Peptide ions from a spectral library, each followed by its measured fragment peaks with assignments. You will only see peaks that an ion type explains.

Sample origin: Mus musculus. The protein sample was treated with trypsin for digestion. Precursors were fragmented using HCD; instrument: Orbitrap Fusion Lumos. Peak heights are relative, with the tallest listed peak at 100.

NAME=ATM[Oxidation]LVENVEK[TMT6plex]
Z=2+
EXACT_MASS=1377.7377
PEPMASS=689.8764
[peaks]
[173.092, 2] [b2]  [185.165, 2] [int(LV-CO)]  [213.160, 2] [int(LV)]  [229.118, 2] [int(VE)]  [230.170, 23] [cleaved tag]  [231.080, 2] [int(TM[Oxidation]-H2O)]  [233.132, 14] [int(M[Oxidation]L-CO)]  [244.093, 2] [int(EN)]
[249.090, 10] [int(TM[Oxidation])]  [261.127, 11] [int(M[Oxidation]L)]  [302.117, 22] [b3-H2O]  [320.127, 39] [b3]  [343.161, 3] [int(VEN)]  [360.195, 9] [int(M[Oxidation]LV)]  [362.175, 7] [int(TM[Oxidation]L)]  [369.213, 2] [b4-CH4SO]
[376.276, 43] [y1]  [405.217, 8] [a4]  [415.201, 4] [b4-H2O]  [433.212, 16] [b4]  [461.243, 2] [int(TM[Oxidation]LV)]  [468.282, 3] [b5-CH4SO]  [487.308, 6] [y2-H2O]  [504.285, 4] [a5]
[505.318, 66] [y2]  [514.270, 2] [b5-H2O]  [532.280, 3] [b5]  [604.387, 32] [y3]  [701.403, 7] [y4-NH3]  [718.429, 47] [y4]  [829.461, 19] [y5-H2O]  [830.446, 8] [y5-NH3]
[847.471, 100] [y5]  [929.514, 3] [y6-NH3]  [946.540, 45] [y6]  [1041.612, 2] [y7-H2O]  [1042.597, 2] [y7-NH3]  [1059.624, 19] [y7]
//
Certainty: very high, 99%